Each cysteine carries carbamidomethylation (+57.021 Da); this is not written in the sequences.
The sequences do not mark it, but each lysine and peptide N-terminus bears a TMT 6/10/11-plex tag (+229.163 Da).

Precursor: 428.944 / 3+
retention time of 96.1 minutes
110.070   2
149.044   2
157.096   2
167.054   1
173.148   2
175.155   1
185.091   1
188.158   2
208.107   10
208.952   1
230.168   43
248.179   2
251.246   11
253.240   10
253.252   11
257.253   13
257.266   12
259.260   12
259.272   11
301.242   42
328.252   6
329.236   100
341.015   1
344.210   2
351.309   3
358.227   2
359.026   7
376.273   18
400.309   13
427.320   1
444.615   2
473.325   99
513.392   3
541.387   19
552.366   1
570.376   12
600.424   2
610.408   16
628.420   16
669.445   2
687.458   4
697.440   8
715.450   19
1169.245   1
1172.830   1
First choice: VVLSSPPK (0.99)
Modifications: only the fixed ones
Elemental formula: C54[13C]8H107N11[15N]2O15
Intensity explained: 76%
Backbone bonds with an ion: 6 of 7
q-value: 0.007
Protein match: Filamin (MGAL_10B000650, A0A8B6DL76)
Position in protein: 345-352
Organism: Mytilus galloprovincialis
Measured neutral mass: 1283.810 Da
Ions assigned: 157.096 (int SP-CO), 185.091 (int SP), 230.168 (cleaved tag), 301.242 (a1), 329.236 (b1), 376.273 (y1), 400.309 (a2), 473.325 (y2), 513.392 (a3), 541.387 (b3), 552.366 (y3-H2O), 570.376 (y3), 600.424 (a4), 610.408 (b4-H2O), 628.420 (b4), 687.458 (a5), 697.440 (b5-H2O), 715.450 (b5)

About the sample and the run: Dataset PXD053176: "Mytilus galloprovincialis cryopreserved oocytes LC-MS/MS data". Source species: Mytilus galloprovincialis. Sample details: material: oocytes; multiplexed conditions: seawater control, DMSO 1.5 M, ethylene glycol 1.5 M, each cryoprotectant with flash freezing or monitored slow freezing; fraction: 7. The peptides come from proteins digested with trypsin. Recorded on LTQ Orbitrap Elite.